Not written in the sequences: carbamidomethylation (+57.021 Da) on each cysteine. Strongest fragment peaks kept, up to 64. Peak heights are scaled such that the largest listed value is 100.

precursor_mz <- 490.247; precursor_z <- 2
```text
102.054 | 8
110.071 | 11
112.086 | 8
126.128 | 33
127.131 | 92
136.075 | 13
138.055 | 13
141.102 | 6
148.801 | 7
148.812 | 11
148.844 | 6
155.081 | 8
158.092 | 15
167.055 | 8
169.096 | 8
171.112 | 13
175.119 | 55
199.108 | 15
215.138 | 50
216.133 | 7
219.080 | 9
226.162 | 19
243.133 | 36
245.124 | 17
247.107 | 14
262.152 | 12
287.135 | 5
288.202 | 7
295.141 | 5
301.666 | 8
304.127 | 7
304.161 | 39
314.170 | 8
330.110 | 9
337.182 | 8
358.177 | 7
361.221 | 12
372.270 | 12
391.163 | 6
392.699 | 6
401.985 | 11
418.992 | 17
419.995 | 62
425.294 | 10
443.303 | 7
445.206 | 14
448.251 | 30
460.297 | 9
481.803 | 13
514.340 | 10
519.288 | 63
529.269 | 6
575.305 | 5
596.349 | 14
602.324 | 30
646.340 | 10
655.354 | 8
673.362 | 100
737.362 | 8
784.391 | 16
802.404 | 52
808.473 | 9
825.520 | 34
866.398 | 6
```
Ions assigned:
175.119 y1 +R
262.152 y2 +S
361.221 y3 +V
448.251 y4 +S
519.288 y5 +A
737.362 y7 +AM(ox)
866.398 y8 +E
243.133 b2 +IE
314.170 b3 +A
158.092 y1-NH3
245.124 y2-NH3
602.324 y6-CH4SO
673.362 y7-CH4SO
802.404 y8-CH4SO
215.138 a2
102.054 immonium E
112.086 immonium R-NH3
Peptide candidates:
#1 IEAM(ox)ASVSR (prob. 99%)
Modifications: oxidation on M4
Chemical formula: C39H70N12O15S
Theoretical neutral mass: 978.4804 Da
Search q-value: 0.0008
Residues the ladder does not order: none

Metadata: Material from Actinosynnema pretiosum was analysed. Digestion: trypsin. Mass spectrometer: Orbitrap Fusion Lumos. Fragmentation method: HCD.